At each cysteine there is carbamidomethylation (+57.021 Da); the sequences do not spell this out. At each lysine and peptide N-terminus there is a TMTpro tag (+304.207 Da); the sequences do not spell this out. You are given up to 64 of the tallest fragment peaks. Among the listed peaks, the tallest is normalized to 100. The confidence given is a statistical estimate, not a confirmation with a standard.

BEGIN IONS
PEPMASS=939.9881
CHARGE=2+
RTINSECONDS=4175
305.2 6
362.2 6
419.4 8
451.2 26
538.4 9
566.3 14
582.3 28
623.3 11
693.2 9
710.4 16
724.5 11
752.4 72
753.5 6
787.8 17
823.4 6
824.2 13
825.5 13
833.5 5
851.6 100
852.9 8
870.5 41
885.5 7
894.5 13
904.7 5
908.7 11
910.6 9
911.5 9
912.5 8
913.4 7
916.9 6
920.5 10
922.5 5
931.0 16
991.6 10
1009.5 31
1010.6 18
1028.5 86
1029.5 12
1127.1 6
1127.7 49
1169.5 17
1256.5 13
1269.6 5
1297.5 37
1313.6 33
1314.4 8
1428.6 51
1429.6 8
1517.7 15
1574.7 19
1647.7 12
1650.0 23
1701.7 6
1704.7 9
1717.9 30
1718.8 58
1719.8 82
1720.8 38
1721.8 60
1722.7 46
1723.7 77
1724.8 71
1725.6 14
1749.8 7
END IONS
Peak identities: 451.2 y1, 582.3 y2, 710.4 y3, 870.5 y4, 1028.5 y6, 1127.7 y7, 1256.5 y8, 1313.6 y9, 1517.7 y11, 362.2 b1, 419.4 b2, 566.3 b3, 623.3 b4, 752.4 b5, 851.6 b6, 1009.5 b8, 1169.5 b9, 1297.5 b10, 1428.6 b11, 833.5 b6-H2O, 920.5 b7-H2O, 991.6 b8-H2O, 538.4 a3, 724.5 a5, 823.4 a6, 1269.6 a10, 931.0 precursor-H2O^2, 753.5 b5 M+1, 1010.6 b8 M+1, 1029.5 y6 M+1, 1314.4 y9 M+1, 1429.6 b11 M+1
Best candidate: GGFGEVSACQMK
Confidence: 0.99
Not ruled out: none found
PTMs: only the fixed ones | Chemical formula: C68[13C]14H133N17[15N]4O24S2 | Share of listed intensity explained: 52% | Bonds covered: 10 of 11 | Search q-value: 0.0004 | Residues whose order the peaks leave open: S7-A8

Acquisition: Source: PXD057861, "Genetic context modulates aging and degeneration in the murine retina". The sample material stems from Mus musculus. Sample conditions: material: retina; mixed conditions: nine mouse strains at 4, 12 and 18 months, both sexes, plus pooled carrier channel. Digestion enzyme: trypsin. For these measurements the instrument was Orbitrap Eclipse and fragmentation was done by CID. Fragments were measured at unit resolution, so match them within 0.5 m/z.